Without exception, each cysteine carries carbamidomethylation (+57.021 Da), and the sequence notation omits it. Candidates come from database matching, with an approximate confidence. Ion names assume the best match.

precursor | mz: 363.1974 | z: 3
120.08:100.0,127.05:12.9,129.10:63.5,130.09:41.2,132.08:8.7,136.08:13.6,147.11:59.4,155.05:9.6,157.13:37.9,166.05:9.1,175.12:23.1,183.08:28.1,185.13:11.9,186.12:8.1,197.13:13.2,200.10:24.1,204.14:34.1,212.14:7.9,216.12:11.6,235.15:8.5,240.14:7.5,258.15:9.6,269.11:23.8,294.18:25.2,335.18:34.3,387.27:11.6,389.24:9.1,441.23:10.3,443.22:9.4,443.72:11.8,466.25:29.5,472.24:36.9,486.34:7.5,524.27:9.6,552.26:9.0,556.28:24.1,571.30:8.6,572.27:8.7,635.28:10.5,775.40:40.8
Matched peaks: 120.08 immonium F | 129.10 y1-H2O | 130.09 y1-NH3 | 147.11 y1 | 157.13 a2 | 185.13 b2 | 186.12 y2-H2O | 200.10 int(AQ) | 204.14 y2 | 269.11 int(HM) | 335.18 y3 | 441.23 int(GFVH) | 443.72 y8-NH3++ | 472.24 y4 | 571.30 y5 | 775.40 y7
Best candidate: IAQGFVHMGK
Probability correct: 99%
Molecular formula: C49H78N14O12S; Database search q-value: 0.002; Order not shown by the fragments: I1-A2, G4-F5

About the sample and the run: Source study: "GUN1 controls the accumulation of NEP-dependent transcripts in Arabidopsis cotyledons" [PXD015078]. Source species: Arabidopsis thaliana. Recorded for this sample: strain: Col-0; genotype: wild type; material: seedlings (cotyledons); treatment: lincomycin; time: 6 days after sowing; extract: soluble protein fraction. The peptides come from proteins digested with trypsin. The measurements were made on Q Exactive.